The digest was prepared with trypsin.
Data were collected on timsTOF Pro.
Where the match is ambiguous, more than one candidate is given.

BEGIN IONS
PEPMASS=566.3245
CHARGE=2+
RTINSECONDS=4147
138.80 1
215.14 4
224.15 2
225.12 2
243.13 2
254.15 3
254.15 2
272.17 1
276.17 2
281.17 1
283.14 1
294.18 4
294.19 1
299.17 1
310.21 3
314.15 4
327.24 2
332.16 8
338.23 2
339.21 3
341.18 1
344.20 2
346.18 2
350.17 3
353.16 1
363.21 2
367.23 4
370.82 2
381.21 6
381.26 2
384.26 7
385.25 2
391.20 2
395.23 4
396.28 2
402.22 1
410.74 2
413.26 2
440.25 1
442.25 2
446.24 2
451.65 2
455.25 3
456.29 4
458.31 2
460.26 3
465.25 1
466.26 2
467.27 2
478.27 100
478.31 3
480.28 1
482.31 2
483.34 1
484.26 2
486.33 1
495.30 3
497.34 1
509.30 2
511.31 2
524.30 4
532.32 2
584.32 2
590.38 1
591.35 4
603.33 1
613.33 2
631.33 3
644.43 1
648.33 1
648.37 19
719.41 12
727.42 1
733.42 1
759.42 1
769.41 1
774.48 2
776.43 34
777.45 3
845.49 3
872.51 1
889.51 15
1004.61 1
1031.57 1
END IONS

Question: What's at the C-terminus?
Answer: K = lysine.

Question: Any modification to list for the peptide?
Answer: No.

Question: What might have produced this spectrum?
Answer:
* ELLGAGIPSFK (near certain)

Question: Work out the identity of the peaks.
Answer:
215.14,a2
225.12,b2-H2O
243.13,b2
276.17,y2-H2O
294.18,y2
314.15,PSF-H2O internal
332.16,PSF internal
381.21,y3
395.23,b4-H2O
460.26,y4-H2O
478.27,y4
591.35,y5
631.33,y6-NH3
648.37,y6
719.41,y7
733.42,b8-H2O
776.43,y8
889.51,y9

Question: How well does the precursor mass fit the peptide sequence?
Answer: Compared with the calculated m/z (566.3241), the error amounts to +0.8 ppm.